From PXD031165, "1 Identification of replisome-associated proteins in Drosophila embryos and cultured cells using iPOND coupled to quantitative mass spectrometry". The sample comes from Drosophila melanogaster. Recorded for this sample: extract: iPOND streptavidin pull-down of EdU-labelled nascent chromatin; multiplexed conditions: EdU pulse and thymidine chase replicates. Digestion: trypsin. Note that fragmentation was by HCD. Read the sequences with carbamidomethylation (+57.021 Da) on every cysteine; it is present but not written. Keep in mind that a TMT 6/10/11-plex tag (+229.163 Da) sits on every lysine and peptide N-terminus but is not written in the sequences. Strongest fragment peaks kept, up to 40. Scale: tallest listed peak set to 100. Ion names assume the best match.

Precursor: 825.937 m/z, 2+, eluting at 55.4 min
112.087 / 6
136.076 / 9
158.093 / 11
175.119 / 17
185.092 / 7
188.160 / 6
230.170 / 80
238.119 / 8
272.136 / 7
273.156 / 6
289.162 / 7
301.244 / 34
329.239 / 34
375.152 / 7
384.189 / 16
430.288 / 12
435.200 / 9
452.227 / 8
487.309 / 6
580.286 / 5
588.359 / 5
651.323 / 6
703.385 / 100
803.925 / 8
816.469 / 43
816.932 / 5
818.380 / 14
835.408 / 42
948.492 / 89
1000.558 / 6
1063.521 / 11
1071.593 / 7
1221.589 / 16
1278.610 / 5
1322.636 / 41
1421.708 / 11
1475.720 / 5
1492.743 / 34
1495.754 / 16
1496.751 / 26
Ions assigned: 703.39 = b5 | 948.49 = y9 | 230.17 = tag ion | 816.47 = b6 | 835.41 = y8 | 1322.64 = y13 | 301.24 = a1 | 329.24 = b1 | 175.12 = y1 | 1221.59 = y12 | 384.19 = PSAQ internal | 818.38 = y8-NH3 | 430.29 = b2 | 158.09 = y1-NH3 | 1063.52 = y10 | 435.20 = y4-NH3 | 136.08 = Y immonium | 452.23 = y4 | 185.09 = PS internal | 272.14 = y3-NH3 | 289.16 = y3 | 375.15 = TGTD internal | 1071.59 = b9 | 112.09 = R-NH3 immonium | 651.32 = y6 | 1000.56 = b8 | 487.31 = b3 | 816.93 = precursor-H2O(2+) | 588.36 = b4 | 580.29 = y5
Suggested sequence: VTGTDIPSAQYGGR
Estimated probability: 0.99
PTMs: only the fixed ones
Chemical formula: C68[13C]4H116N19[15N]O24
Monoisotopic mass: 1649.8576 Da
Share of listed intensity explained: 84%
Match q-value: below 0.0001
Source protein: Isocitrate dehydrogenase (NAD(+)) 3 non-catalytic subunit gamma, isoform A (Idh3g, Q8MT18)
Position in protein: 44-57
Taxon: Drosophila melanogaster